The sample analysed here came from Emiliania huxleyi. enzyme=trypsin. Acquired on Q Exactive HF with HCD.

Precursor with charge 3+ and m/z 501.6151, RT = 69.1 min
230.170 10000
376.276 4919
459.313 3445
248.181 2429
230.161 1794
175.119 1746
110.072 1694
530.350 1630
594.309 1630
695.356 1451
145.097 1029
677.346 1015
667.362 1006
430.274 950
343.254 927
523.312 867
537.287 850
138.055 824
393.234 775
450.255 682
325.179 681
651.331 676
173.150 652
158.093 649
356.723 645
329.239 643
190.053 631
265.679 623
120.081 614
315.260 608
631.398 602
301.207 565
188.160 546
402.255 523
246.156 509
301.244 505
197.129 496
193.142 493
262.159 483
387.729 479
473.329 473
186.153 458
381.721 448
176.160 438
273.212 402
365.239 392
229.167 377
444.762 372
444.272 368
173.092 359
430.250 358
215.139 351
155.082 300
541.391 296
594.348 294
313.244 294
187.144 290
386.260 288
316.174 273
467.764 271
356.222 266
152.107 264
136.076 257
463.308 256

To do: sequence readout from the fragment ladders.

The precursor m/z of 501.6151 at charge 3+ translates to a neutral mass of 1501.823 Da.

y fragments, read from the C-terminus, starting with one water and one proton (19.018):
y1 376.276: +357.258 = K(+229.16)
y2 523.312: +147.036 = M(+15.99)
y3 594.348: +71.036 = A
Final y -> MH+: 908.48 = a gap (residues unknown)

Here is the b series, read from the N-terminus and starting from a proton (1.007):
b1 393.234: +392.227 = Y with the terminal +229.16
b2 450.255: +57.021 = G
b3 537.287: +87.032 = S
b4 594.309: +57.022 = G
b5 695.356: +101.047 = T

Between the cleavages of b 695.356 and y 594.348, by the precursor mass: 214.13 = a mass that would fit L/I + T

From these steps alone: [TMT6plex]-YGSGT[gap 214.13]AM[Oxidation]K[TMT6plex].

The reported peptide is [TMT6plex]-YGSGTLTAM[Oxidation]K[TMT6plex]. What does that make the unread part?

LT accounts for the 214.13 gap (calc. 214.132).
Its calculated mass is 1501.822 Da, and the precursor gives 1501.823.

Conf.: 0.99
Marked peaks: 136.076 (Imm-Y) | 230.161 (y2-CH4SO²⁺) | 230.170 (intact tag) | 262.159 (y2²⁺) | 365.239 (a1) | 376.276 (y1) | 393.234 (b1) | 450.255 (b2) | 459.313 (y2-CH4SO) | 523.312 (y2) | 530.350 (y3-CH4SO) | 537.287 (b3) | 594.309 (b4) | 594.348 (y3) | 631.398 (y4-CH4SO) | 667.362 (a5) | 677.346 (b5-H2O) | 695.356 (b5)